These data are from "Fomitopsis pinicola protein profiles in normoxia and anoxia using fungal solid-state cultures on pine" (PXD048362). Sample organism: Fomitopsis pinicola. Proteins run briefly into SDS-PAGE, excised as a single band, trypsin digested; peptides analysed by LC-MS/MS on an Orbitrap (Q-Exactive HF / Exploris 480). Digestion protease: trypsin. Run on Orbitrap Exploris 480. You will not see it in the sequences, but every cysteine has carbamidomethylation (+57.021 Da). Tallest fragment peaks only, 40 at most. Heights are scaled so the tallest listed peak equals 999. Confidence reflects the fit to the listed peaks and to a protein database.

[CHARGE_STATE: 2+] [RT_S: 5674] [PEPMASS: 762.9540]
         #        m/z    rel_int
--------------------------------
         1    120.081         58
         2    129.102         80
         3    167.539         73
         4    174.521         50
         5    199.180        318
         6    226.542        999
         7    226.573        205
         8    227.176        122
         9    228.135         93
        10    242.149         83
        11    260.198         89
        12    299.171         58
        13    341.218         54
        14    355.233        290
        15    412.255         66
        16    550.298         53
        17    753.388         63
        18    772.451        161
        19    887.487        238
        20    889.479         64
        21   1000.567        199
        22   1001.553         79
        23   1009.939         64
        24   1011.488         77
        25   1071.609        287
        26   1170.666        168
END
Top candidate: IIQVALDGLDNILK
Est. probability: 99%
Mods: none | Formula: C69H121N17O21 | Theoretical neutral mass: 1523.8923 Da | Error: +0.8 ppm | Intensity explained: 56% | Bonds covered: 7 of 13 | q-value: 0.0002 | Observed mass: 1523.893 Da | Residues the ladder does not order: G8-I12, L13-K14
Peak annotations:
199.180 → a2
355.233 → b3
1071.609 → y10
887.487 → y8
1000.567 → y9
1170.666 → y11
772.451 → y7
227.176 → b2
228.135 → internal QV
260.198 → y2
242.149 → internal IQ
129.102 → y1-18
412.255 → internal IQVA
299.171 → internal QVA
341.218 → internal IQV